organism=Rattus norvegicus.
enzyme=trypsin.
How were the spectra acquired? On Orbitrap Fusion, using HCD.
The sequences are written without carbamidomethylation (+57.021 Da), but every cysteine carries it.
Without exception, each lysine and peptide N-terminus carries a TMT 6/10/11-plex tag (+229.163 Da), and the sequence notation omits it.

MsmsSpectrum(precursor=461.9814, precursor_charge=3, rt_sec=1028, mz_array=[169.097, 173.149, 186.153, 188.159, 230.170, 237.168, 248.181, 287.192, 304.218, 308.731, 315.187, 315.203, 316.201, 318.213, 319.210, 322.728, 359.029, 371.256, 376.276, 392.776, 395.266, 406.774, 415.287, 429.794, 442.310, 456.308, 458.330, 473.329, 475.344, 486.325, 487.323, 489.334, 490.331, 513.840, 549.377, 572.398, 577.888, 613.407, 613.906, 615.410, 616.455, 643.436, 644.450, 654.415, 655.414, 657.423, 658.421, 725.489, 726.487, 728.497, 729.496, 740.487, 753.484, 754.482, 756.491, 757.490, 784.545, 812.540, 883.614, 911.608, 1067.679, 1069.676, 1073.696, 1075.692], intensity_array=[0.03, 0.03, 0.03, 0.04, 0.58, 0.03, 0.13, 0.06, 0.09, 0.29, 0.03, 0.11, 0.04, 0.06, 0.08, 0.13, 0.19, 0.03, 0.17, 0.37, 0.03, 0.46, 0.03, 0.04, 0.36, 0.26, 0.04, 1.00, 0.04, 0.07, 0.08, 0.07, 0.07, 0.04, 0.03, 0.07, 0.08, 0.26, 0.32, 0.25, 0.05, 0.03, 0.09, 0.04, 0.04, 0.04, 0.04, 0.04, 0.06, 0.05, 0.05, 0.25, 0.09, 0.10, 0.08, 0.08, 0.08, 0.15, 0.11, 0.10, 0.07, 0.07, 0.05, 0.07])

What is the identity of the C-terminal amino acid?
K, that is, lysine.

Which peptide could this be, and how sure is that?
GKPAVPK (confident, 99%)

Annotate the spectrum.
376.276 -> y1 | 473.329 -> y2 | 237.168 -> y2^2 | 572.398 -> y3 | 643.436 -> y4 | 740.487 -> y5 | 549.377 -> y6^2 | 287.192 -> b1 | 644.450 -> b2 | 322.728 -> b2^2 | 371.256 -> b3^2 | 812.540 -> b4 | 406.774 -> b4^2 | 911.608 -> b5 | 456.308 -> b5^2 | 616.455 -> a2 | 784.545 -> a4 | 883.614 -> a5 | 230.170 -> tag ion